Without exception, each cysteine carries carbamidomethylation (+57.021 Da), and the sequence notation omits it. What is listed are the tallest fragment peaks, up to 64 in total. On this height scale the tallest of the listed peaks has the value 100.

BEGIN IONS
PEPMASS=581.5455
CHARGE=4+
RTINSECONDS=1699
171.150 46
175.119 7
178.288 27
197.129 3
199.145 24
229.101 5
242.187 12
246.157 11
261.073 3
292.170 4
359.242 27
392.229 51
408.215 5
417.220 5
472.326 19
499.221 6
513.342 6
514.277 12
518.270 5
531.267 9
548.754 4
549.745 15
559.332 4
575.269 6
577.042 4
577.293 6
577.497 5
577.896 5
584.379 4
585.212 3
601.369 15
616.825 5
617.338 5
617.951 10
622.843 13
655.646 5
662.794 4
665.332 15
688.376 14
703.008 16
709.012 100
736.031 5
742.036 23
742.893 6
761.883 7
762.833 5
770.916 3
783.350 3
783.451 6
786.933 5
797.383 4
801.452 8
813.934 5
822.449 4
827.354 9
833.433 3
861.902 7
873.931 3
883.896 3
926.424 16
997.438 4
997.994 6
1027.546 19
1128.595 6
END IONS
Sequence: VVMSNHDFHKTPEAEEIIAR [very high]
PTMs: none
Formula: C101H159N29O32S
Precursor mass error: +4.4 ppm
Explained intensity: 59%
Cleavages seen: 15 of 19
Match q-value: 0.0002
Observed mass: 2322.153 Da
Stretches of unproven order: H6-D7, F8-K10, P12-E13
Annotation: 175.119 is y(1), 246.157 is y(2), 359.242 is y(3), 472.326 is y(4), 601.369 is y(5), 801.452 is y(7), 1027.546 is y(9), 514.277 is y(9)(2+), 1128.595 is y(10), 770.916 is y(13)(2+), 665.332 is y(17)(3+), 709.012 is y(18)(3+), 742.036 is y(19)(3+), 199.145 is b(2), 417.220 is b(4), 531.267 is b(5), 783.350 is b(7), 797.383 is b(14)(2+), 861.902 is b(15)(2+), 926.424 is b(16)(2+), 617.951 is b(16)(3+), 655.646 is b(17)(3+), 688.376 is y(12)-18(2+), 171.150 is a(2), 577.042 is precursor-18(4+), 577.293 is precursor-17(4+)

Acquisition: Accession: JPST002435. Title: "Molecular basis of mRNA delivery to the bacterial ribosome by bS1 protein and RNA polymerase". The specimen is from Escherichia coli. Conditions of this sample: fraction: peptide SEC fraction 8. The proteins had been digested by trypsin. Spectra from Orbitrap Fusion Lumos, fragmentation method HCD.